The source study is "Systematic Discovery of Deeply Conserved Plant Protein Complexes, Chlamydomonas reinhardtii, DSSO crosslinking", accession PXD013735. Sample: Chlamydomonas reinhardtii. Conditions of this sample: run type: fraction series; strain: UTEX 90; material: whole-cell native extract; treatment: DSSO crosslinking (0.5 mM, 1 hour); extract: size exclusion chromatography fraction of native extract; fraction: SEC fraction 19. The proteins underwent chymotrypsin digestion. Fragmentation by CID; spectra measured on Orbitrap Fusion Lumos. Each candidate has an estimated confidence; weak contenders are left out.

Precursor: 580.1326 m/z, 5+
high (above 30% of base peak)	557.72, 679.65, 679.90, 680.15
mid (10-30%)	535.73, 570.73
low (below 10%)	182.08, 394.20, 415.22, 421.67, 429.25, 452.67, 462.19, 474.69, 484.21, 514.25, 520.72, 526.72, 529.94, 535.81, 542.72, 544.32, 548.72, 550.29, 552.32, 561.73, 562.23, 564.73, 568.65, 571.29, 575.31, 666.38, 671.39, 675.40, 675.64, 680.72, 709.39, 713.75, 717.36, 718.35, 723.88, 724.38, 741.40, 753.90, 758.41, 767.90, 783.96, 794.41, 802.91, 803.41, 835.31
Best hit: TNVRSSLVEIKAPGIIARQSVREPLY
Estimated probability: 60%
Not ruled out: none
Neutral mass: 2895.627 Da
Annotated peaks:
- y1, 182.08
- y11^2, 666.38
- y18^3, 680.72
- y19^3, 713.75
- b7, 758.41
- b8^2, 429.25